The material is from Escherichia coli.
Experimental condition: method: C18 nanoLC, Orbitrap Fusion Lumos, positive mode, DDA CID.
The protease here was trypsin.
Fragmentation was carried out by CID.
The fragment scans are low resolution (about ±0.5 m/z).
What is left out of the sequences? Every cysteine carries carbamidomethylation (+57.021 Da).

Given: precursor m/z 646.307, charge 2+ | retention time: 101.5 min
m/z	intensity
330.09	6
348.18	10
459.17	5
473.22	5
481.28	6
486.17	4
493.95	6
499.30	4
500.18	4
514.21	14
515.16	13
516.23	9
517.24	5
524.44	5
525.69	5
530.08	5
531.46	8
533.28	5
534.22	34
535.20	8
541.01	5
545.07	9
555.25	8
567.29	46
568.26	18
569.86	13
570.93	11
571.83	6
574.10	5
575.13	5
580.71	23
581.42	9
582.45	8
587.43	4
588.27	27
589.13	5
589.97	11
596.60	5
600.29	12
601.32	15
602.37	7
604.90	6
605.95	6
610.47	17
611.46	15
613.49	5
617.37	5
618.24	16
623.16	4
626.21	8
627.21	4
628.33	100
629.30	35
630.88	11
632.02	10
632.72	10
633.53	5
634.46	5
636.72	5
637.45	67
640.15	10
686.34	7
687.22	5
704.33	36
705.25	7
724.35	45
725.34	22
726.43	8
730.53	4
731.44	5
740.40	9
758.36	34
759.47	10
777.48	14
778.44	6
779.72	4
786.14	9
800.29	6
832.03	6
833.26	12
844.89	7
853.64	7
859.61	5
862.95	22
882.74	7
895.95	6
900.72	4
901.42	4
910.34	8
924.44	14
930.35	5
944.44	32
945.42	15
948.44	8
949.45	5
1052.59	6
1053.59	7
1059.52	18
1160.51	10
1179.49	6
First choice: ETIDEGLWDTL
Probability correct: 99%
Competing matches: none
Modifications: none; Formula: C57H86N12O22; Explained intensity: 29%; Bonds covered: 7 of 10; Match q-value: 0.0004; From protein: Glucose-6-phosphate 1-dehydrogenase (zwf, Q8XCJ6); Species: Escherichia coli; Termini: one end was not made by the enzyme; Stretches of unproven order: E1-I3, G6-L7
Assignments: {"348.18": "y3", "459.17": "b4", "534.22": "y4", "535.20": "y4 M+1", "588.27": "b5", "589.13": "b5 M+1", "637.45": "precursor-H2O++", "686.34": "y6-H2O", "704.33": "y6", "705.25": "y6 M+1", "740.40": "b7-H2O", "758.36": "b7", "759.47": "b7 M+1", "930.35": "y8-H2O", "944.44": "b8", "945.42": "b8 M+1", "948.44": "y8", "949.45": "y8 M+1", "1059.52": "b9", "1160.51": "b10"}